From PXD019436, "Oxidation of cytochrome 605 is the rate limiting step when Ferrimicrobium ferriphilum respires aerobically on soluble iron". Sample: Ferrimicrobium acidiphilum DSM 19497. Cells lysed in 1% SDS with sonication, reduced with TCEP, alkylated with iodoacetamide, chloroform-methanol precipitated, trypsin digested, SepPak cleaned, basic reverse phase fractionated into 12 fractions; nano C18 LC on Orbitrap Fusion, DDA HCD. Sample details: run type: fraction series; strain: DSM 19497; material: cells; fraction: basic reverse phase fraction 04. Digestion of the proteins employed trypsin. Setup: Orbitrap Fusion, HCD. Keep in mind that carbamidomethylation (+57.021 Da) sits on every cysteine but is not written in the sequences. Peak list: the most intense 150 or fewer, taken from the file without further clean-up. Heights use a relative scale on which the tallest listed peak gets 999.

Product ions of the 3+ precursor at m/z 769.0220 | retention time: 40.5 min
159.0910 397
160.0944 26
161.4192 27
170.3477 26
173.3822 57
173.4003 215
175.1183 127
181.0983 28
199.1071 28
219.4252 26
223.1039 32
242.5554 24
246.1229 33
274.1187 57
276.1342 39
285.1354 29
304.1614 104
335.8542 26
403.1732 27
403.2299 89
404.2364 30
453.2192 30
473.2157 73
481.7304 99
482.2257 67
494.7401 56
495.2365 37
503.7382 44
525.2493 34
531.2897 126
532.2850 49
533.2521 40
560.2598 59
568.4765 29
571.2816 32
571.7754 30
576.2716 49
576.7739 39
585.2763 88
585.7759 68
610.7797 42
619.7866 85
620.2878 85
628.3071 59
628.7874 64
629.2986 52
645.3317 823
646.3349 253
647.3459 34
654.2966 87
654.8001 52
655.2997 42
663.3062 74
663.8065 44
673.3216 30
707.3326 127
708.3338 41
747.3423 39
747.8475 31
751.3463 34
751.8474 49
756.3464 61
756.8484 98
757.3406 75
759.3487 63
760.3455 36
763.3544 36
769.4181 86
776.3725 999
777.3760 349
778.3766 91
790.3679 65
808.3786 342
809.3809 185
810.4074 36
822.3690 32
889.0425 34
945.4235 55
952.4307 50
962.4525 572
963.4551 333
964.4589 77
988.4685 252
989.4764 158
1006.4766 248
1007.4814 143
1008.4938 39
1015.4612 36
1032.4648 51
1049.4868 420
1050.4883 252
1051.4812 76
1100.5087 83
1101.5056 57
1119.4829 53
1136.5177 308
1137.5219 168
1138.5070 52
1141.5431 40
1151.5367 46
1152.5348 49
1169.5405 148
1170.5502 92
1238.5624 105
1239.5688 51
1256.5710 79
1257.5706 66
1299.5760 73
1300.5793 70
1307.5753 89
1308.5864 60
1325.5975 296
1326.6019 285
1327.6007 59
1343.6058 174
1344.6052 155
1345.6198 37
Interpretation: FQFHFTPTYSSWMNQVER
How sure: secure, 99%
Mods: none
Elemental formula: C107H145N27O29S
Theoretical neutral mass: 2304.0422 Da
Precursor mass error: +0.8 ppm
Intensity explained: 84%
Backbone bonds with an ion: 15 of 17
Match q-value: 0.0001
Order taken from the database: F1-Q2, F3-H4
Peak identities: 159.0910: imm(W); 160.0944: imm(W) 13C; 175.1183: y1; 181.0983: int(TP-18); 199.1071: int(TP); 246.1229: int(SW-28); 274.1187: int(SW); 276.1342: b2; 285.1354: int(FH); 304.1614: y2; 403.2299: y3; 404.2364: y3 13C; 453.2192: b7^2; 473.2157: y7-17^2; 481.7304: y7^2; 494.7401: b8-18^2; 503.7382: b8^2; 525.2493: y8^2; 531.2897: y4; 533.2521: int(FHFT); 560.2598: b4; 576.2716: b9-18^2; 576.7739: b9-18^2 13C; 585.2763: b9^2; 585.7759: b9^2 13C; 619.7866: b10-18^2; 620.2878: b10-18^2 13C; 628.3071: y5-17; 628.7874: b10^2; 645.3317: y5; 646.3349: y5 13C; 663.3062: b11-18^2; 663.8065: b11-18^2 13C; 707.3326: b5; 708.3338: b5 13C; 756.3464: b12-18^2; 756.8484: b12-18^2 13C; 759.3487: y6-17; 760.3455: y6-17 13C; 763.3544: parent-17^3; 776.3725: y6; 777.3760: y6 13C; 778.3766: y6 13C2; 790.3679: b6-18; 808.3786: b6; 809.3809: b6 13C; 945.4235: y7-17; 962.4525: y7; 963.4551: y7 13C; 964.4589: y7 13C2; 988.4685: b8-18; 989.4764: b8-18 13C; 1006.4766: b8; 1007.4814: b8 13C; 1015.4612: y16^2; 1032.4648: y8-17; 1049.4868: y8; 1050.4883: y8 13C; 1119.4829: y9-17; 1136.5177: y9; 1137.5219: y9 13C; 1141.5431: a9; 1151.5367: b9-18; 1152.5348: b9-18 13C; 1169.5405: b9; 1170.5502: b9 13C; 1238.5624: b10-18; 1239.5688: b10-18 13C; 1256.5710: b10; 1257.5706: b10 13C; 1299.5760: y10; 1300.5793: y10 13C; 1325.5975: b11-18; 1326.6019: b11-18 13C; 1327.6007: b11-18 13C2; 1343.6058: b11; 1344.6052: b11 13C; 1345.6198: b11 13C2